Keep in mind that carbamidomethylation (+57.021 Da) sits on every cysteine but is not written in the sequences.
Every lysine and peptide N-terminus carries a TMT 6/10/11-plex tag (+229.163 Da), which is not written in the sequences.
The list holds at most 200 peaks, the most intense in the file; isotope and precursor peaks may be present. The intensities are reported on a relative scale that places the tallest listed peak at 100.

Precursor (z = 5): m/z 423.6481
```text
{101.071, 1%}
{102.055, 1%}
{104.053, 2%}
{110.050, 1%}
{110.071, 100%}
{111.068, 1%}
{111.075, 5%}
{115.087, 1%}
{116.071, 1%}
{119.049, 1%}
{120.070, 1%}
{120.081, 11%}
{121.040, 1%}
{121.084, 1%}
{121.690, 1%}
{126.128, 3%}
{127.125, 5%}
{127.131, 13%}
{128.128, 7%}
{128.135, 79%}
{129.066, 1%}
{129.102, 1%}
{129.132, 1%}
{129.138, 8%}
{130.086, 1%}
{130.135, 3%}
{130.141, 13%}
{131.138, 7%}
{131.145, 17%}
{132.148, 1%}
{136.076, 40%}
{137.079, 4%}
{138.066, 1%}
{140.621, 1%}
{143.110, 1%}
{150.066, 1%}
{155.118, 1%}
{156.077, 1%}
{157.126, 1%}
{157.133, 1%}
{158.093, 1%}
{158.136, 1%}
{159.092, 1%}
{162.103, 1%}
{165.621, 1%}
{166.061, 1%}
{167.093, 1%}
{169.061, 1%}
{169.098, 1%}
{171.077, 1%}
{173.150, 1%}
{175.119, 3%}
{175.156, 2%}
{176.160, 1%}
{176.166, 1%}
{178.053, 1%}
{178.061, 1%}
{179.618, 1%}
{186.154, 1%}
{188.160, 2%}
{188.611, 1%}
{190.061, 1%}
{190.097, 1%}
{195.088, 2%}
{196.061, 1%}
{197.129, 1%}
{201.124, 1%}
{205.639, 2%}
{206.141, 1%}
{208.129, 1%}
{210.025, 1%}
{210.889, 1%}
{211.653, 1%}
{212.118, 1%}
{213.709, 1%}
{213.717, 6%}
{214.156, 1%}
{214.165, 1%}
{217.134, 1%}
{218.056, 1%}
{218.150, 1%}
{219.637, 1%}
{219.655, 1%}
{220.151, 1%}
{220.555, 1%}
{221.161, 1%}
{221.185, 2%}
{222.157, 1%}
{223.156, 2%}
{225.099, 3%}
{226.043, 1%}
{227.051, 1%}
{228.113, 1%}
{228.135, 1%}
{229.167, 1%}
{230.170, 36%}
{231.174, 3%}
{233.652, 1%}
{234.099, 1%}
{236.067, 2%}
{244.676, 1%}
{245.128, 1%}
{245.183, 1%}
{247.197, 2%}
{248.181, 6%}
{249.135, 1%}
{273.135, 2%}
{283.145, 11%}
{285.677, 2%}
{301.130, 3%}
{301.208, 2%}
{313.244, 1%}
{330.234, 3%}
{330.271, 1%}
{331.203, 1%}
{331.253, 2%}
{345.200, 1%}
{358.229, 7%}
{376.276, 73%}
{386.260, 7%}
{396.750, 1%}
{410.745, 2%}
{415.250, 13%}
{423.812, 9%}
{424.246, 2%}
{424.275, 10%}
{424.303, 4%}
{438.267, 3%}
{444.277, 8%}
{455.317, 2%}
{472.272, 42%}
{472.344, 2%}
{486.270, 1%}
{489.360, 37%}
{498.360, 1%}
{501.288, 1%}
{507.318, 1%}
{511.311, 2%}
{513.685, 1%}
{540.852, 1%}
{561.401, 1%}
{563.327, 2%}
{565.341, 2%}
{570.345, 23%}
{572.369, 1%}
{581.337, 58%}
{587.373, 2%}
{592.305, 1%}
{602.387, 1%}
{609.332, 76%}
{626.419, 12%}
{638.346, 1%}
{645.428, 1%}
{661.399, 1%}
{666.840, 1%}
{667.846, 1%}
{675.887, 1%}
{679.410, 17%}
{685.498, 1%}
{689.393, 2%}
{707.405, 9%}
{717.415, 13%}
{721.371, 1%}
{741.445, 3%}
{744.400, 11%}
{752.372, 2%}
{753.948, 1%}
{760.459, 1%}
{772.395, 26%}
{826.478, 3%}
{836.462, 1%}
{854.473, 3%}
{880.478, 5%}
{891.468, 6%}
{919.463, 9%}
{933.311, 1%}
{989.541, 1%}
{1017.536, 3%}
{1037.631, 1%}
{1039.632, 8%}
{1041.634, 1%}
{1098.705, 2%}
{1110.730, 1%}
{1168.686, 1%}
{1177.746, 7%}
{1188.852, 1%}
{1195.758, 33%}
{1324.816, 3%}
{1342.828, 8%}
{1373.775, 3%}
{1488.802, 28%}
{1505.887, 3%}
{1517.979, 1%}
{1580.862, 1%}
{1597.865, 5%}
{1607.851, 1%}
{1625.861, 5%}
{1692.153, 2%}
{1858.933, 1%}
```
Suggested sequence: QGGHYFPKDHLK - 99%
PTMs: only the fixed ones; Molecular formula: C90[13C]12H155N22[15N]3O23; Theoretical neutral mass: 2113.2041 Da; Precursor mass error: -0.0 ppm; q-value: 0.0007; Source protein: Glycine amidinotransferase, mitochondrial (GATM, P50440); Protein positions: 110-121; Organism: Homo sapiens; Order not fixed by the main ion series: none
Annotated peaks: imm. H (110.071), reporter ion (128.135), b4 (609.332), y1 (376.276), a4 (581.337), b3 (472.272), imm. Y (136.076), y2 (489.360), whole tag (230.170), y6 (1195.758), b9 (1488.802), b5 (772.395), int(PKD) (570.345), reporter ion (131.145), reporter ion (127.131), int(FPKD) (717.415), reporter ion (130.141), b2 (415.250), y3 (626.419), a5 (744.400), imm. F (120.081), b6 (919.463), int(PKDH) (707.405), reporter ion (129.138), y7 (1342.828), a3 (444.277), b1 (358.229), reporter ion (128.128), y6-H2O (1177.746), reporter ion (131.138), a6 (891.468), a10 (1597.865), reporter ion (127.125), imm. H M+1 (111.075), b10 (1625.861), imm. Y M+1 (137.079), b8 (1373.775), reporter ion (126.128), y8 (1505.887), whole tag M+1 (231.174), y7-H2O (1324.816), int(HY) (301.130), reporter ion (130.135), y4 (741.445), a1 (330.234), int(GH) (195.088), int(PK) (455.317), int(HY-CO) (273.135), y5 (1098.705), int(GH-CO) (167.093), int(FPK) (602.387), imm. F M+1 (121.084), b10-H2O (1607.851), reporter ion (129.132), b4-NH3 (592.305), y5-H2O²⁺ (540.852), reporter ion M+1 (132.148), int(FP) (245.128), y2²⁺ (245.183), imm. Q (101.071), int(FP-CO) (217.134)

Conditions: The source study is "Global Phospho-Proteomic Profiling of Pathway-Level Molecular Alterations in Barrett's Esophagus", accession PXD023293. Sample: Homo sapiens. The sample: material: esophageal biopsy; multiplexed: Barrett's esophagus, paired adjacent normal and non-Barrett's control biopsies. The proteins were cleaved with trypsin. Instrument of acquisition: Q Exactive HF-X. Where isotope peaks gave a fragment's charge, it was converted to its singly charged m/z.